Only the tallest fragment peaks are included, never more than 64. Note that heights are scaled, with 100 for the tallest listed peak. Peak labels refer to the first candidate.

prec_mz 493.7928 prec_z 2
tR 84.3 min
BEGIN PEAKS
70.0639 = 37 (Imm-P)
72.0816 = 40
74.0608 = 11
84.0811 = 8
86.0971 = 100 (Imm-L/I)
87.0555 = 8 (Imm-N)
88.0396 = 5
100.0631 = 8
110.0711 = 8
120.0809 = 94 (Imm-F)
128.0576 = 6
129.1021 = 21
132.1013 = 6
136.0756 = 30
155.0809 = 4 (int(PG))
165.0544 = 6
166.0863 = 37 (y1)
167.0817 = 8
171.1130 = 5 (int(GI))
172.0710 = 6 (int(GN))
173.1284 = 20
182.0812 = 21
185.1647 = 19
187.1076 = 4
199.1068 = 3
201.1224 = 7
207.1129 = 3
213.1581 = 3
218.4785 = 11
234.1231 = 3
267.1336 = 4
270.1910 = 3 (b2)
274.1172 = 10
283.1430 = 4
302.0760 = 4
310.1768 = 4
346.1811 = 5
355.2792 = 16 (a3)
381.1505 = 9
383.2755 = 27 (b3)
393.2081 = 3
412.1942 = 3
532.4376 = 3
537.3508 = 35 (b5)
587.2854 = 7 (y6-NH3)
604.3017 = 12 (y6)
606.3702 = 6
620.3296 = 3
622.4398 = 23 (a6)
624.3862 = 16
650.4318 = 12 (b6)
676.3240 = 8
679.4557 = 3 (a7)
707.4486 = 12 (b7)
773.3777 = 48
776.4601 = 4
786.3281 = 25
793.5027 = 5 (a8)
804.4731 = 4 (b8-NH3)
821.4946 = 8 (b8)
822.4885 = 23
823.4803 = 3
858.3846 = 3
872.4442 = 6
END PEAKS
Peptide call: RIIPGIGNF
How sure: very strong
Elemental formula: C46H75N13O11; Error: +0.1 ppm; Matched intensity: 50%; Backbone bonds with an ion: 6 of 8; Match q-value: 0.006; Protein: Uridine-cytidine kinase-like 1 (UCKL1, Q9NWZ5); Residues: 517-525; Measured neutral mass: 985.571 Da; Residues the ladder does not order: R1-I2, P4-G5

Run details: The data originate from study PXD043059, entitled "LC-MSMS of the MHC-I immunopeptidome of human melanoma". Source species: Homo sapiens. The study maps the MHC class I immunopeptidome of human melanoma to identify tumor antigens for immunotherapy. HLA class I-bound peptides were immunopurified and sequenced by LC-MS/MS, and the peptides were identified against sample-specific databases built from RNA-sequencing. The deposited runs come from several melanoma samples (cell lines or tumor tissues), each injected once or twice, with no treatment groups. Conditions of this sample: extract: MHC class I immunoprecipitated peptides. The peptides went into the measurement without being digested by a protease. For these measurements the instrument was orbitrap.